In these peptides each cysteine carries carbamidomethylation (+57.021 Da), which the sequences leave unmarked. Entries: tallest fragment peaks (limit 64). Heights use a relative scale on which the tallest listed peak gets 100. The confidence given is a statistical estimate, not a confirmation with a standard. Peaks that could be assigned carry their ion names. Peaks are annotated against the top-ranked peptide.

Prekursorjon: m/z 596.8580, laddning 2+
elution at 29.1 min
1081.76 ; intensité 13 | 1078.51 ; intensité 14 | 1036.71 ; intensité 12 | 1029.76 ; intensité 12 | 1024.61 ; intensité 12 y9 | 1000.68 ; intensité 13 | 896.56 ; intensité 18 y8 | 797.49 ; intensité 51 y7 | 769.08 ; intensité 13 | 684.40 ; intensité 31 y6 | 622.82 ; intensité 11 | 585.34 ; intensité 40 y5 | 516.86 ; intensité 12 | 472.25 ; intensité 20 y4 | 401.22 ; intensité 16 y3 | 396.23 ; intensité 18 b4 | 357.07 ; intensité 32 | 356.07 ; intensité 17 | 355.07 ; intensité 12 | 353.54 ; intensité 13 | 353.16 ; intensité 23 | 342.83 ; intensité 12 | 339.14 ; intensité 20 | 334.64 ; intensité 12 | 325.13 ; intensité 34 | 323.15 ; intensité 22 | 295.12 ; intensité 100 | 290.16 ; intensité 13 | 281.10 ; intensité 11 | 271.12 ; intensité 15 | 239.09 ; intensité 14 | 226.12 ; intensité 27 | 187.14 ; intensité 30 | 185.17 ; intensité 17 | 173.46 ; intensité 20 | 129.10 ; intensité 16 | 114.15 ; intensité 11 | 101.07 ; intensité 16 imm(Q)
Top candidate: APQVLVLAPT(+27.99)R (strong)
Mods: formylation on T10 | Chemical formula: C54H93N15O15 | Theoretical neutral mass: 1191.6976 Da | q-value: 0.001 | Source protein: Nucleolar RNA helicase 2 (Ddx21, Q9JIK5) | Protein positions: 332-342

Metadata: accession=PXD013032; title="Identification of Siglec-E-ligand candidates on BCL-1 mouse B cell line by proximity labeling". The biological material was derived from Mus musculus. Sample details: strain: BCL-1; material: B cell line cells; treatment: Siglec-E-Fc bait; extract: streptavidin-enriched biotinylated proteins; fraction: gel area 2. The sample was digested using trypsin. Measured on Orbitrap Fusion (HCD).